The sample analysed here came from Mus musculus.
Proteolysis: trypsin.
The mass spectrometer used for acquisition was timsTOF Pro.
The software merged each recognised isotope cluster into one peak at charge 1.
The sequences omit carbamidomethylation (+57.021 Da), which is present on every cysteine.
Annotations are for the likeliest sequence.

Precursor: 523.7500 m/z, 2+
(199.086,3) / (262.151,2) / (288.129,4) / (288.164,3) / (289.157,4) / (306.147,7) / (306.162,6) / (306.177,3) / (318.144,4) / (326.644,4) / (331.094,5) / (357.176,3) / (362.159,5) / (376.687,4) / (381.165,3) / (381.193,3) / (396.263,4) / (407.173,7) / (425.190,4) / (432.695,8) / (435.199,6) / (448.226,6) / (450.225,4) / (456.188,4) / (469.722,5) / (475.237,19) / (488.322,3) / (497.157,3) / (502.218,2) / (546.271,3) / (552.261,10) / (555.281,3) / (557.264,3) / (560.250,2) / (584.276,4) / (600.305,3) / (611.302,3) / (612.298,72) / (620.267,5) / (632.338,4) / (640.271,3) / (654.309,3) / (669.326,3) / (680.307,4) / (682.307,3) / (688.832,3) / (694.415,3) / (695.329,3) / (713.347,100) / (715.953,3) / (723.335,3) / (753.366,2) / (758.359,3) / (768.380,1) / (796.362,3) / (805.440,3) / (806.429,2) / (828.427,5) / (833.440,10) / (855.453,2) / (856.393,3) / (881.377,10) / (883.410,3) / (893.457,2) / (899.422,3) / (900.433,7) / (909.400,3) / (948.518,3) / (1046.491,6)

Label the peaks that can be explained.
289.157: y2, 306.162: a2, 357.176: y5++, 425.190: internal WTH, 435.199: b3, 475.237: y3, 612.298: y4, 695.329: y5-H2O, 713.347: y5, 899.422: y6, 1046.491: precursor

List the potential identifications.
FWTHWNR
Est. probability: 99%

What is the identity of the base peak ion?
m/z 713.347 is labelled y5, which refers to the last 5 residues (THWNR), charge 1+.

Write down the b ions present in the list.
b3.